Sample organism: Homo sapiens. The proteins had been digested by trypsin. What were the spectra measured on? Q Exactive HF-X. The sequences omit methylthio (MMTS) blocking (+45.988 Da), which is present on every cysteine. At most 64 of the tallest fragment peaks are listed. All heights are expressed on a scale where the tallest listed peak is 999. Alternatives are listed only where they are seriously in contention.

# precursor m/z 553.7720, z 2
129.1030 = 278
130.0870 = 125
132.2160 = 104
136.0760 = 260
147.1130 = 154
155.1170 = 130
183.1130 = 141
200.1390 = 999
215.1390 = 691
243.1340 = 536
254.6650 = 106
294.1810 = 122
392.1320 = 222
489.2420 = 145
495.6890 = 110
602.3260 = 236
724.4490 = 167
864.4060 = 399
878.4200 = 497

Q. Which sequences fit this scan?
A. LECLLNNNK [99%]

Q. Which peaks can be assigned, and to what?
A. {"y1-H2O+": 129.10, "y1-NH3+": 130.09, "y1+": 147.11, "a2+": 215.14, "b2+": 243.13, "b3+": 392.13, "y4+": 489.24, "y5+": 602.33, "y7+": 864.41}

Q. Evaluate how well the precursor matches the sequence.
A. m/z calculated: 553.7703. Resulting error: +3.1 ppm.

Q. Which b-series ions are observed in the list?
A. b2 and b3.

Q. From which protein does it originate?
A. DDB1- and CUL4-associated factor 7 (DCAF7, P61962), residues 107 to 115.